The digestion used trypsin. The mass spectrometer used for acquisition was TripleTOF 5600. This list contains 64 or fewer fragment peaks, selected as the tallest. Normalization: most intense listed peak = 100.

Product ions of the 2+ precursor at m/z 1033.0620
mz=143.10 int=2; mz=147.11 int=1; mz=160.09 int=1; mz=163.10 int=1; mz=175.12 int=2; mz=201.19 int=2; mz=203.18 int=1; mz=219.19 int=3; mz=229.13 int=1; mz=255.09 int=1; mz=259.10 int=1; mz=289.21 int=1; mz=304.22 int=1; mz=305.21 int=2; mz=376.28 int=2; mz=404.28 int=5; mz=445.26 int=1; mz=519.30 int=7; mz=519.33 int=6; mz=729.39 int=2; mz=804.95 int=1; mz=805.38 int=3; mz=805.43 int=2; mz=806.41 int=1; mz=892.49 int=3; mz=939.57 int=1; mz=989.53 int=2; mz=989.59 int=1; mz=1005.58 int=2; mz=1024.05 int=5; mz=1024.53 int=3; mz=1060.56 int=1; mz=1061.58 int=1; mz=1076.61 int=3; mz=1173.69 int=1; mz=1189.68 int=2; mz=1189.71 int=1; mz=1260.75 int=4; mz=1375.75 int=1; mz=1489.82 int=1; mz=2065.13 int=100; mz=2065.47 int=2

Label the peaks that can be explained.
  175.12 y1 +R
  445.26 y4 +QAA
  729.39 y7 +NAV
  1189.68 y11
  1375.75 y13 +DA
  404.28 b1 +(itraq8)-V
  519.30 b2 +D
  805.38 b5 +GND
  989.53 b7 +AL
  1060.56 b8 +A
  229.13 y2-NH3
  1024.05 p-H2O^2+
  1024.53 p-NH3^2+
  305.21 whole tag

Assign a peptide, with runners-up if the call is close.
(itraq8)-VDGNDALAIYNAVQAAR (0.99)

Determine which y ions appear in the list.
y1, y4, y7, y11 and y13.

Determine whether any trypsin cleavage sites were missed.
No, none.

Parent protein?
3-methyl-2-oxobutanoate dehydrogenase (2-methylpropanoyl-transferring) (Ahy_A10g048393, A0A445B508), residues 299 to 315; it is shared, with other genes numbering 1.